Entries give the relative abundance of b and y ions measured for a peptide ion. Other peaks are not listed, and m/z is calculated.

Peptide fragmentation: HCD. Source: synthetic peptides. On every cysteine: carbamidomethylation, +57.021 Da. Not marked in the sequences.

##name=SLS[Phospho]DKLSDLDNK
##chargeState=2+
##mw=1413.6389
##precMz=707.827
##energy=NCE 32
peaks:
147.113 / 3000 (y1)
201.123 / 2300 (b2)
261.156 / 10000 (y2)
376.183 / 2200 (y3)
489.267 / 3799 (y4)
524.269 / 1000 (y9^2)
604.294 / 1200 (y5)
607.769 / 600 (y10^2)
691.326 / 6299 (y6)
724.328 / 500 (b6)
804.410 / 6299 (y7)
932.505 / 2200 (y8)
1047.532 / 3701 (y9)

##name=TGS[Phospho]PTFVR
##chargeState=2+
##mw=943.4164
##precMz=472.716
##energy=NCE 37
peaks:
159.076 / 3000 (b2)
175.119 / 5200 (y1)
274.187 / 3999 (y2)
310.182 / 1700 (y5^2)
326.075 / 900 (b3)
421.256 / 7598 (y3)
522.303 / 7998 (y4)
619.356 / 10000 (y5)

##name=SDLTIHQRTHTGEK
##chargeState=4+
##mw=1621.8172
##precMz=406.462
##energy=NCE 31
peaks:
147.113 / 1400 (y1)
203.066 / 2200 (b2)
276.155 / 200 (y2)
333.177 / 900 (y3)
365.188 / 2500 (y9^3)
397.207 / 200 (b10^3)
402.883 / 1400 (y10^3)
414.720 / 400 (y7^2)
430.890 / 700 (b11^3)
434.225 / 1400 (y4)
436.565 / 2700 (y11^3)
474.260 / 2100 (y12^3)
478.749 / 2600 (y8^2)
512.602 / 600 (y13^3)
547.279 / 10000 (y9^2)
571.283 / 300 (y5)
595.307 / 800 (b10^2)
603.821 / 4800 (y10^2)
645.831 / 1600 (b11^2)
654.344 / 7402 (y11^2)
672.331 / 400 (y6)
828.432 / 400 (y7)
956.491 / 600 (y8)
1093.550 / 200 (y9)

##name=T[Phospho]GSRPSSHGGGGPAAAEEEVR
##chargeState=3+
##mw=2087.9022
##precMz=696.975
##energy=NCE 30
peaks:
175.119 / 1600 (y1)
274.187 / 5400 (y2)
403.230 / 1000 (y3)
474.190 / 500 (b9^2)
486.243 / 8501 (y9^2)
514.754 / 800 (y10^2)
531.212 / 700 (b11^2)
532.273 / 2300 (y4)
543.265 / 500 (y11^2)
559.722 / 1300 (b12^2)
600.286 / 2100 (y13^2)
643.767 / 800 (b14^2)
661.315 / 4299 (y5)
668.816 / 2300 (y14^2)
679.286 / 500 (b15^2)
712.332 / 500 (y15^2)
732.352 / 10000 (y6)
803.389 / 8398 (y7)
804.374 / 4900 (y17^2)
874.427 / 3101 (y8)
954.451 / 600 (y20^2)
971.479 / 6401 (y9)
1028.501 / 2800 (y10)
1085.522 / 2700 (y11)
1142.544 / 3101 (y12)
1199.565 / 5000 (y13)

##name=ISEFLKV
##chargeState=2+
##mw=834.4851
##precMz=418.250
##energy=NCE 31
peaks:
118.086 / 1500 (y1)
201.123 / 2400 (b2)
246.181 / 9902 (y2)
330.166 / 500 (b3)
359.265 / 2600 (y3)
477.234 / 2500 (b4)
506.334 / 2500 (y4)
635.376 / 2200 (y5)
722.408 / 10000 (y6)

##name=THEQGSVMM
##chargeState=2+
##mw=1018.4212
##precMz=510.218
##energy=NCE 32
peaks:
150.058 / 10000 (y1)
239.114 / 3301 (b2)
281.099 / 4800 (y2)
368.156 / 2700 (b3)
496.215 / 1700 (b4)
553.237 / 1600 (b5)
640.269 / 4299 (b6)
739.337 / 6401 (b7)
870.377 / 1300 (b8)

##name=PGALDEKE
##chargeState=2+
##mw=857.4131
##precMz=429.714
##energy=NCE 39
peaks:
148.060 / 3799 (y1)
155.081 / 8501 (b2)
226.119 / 10000 (b3)
276.155 / 8301 (y2)
339.203 / 2400 (b4)
405.198 / 3201 (y3)
454.230 / 5898 (b5)
520.225 / 2600 (y4)
633.309 / 1899 (y5)
704.346 / 1600 (y6)
761.368 / 4800 (y7)

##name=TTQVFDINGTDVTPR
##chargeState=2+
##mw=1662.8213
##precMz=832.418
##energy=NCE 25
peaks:
203.103 / 400 (b2)
272.172 / 2300 (y2)
331.161 / 3301 (b3)
373.219 / 2900 (y3)
430.230 / 3601 (b4)
472.288 / 700 (y4)
577.298 / 900 (b5)
587.315 / 700 (y5)
617.807 / 200 (y11^2)
688.362 / 600 (y6)
692.325 / 1000 (b6)
731.370 / 1400 (y13^2)
745.384 / 2700 (y7)
805.409 / 1000 (b7)
859.427 / 6001 (y8)
919.452 / 200 (b8)
972.511 / 2500 (y9)
976.473 / 100 (b9)
1087.538 / 5601 (y10)
1234.606 / 10000 (y11)
1291.616 / 400 (b12)
1333.675 / 3401 (y12)
1392.664 / 300 (b13)
1461.733 / 500 (y13)

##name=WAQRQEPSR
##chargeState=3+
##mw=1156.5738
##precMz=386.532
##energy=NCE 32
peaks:
175.119 / 1500 (y1)
180.106 / 100 (y3^2)
262.151 / 300 (y2)
359.204 / 3101 (y3)
386.707 / 400 (y6^2)
450.736 / 1899 (y7^2)
486.254 / 10000 (y8^2)
488.246 / 400 (y4)
616.305 / 800 (y5)

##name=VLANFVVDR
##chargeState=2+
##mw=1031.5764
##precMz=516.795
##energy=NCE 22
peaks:
175.119 / 300 (y1)
213.160 / 4800 (b2)
284.197 / 1200 (b3)
290.146 / 500 (y2)
375.201 / 200 (y6^2)
389.214 / 1200 (y3)
398.240 / 600 (b4)
410.719 / 600 (y7^2)
467.261 / 1100 (y8^2)
488.283 / 2400 (y4)
545.308 / 600 (b5)
635.351 / 1801 (y5)
644.377 / 300 (b6)
743.445 / 100 (b7)
749.394 / 2700 (y6)
820.431 / 10000 (y7)
933.515 / 800 (y8)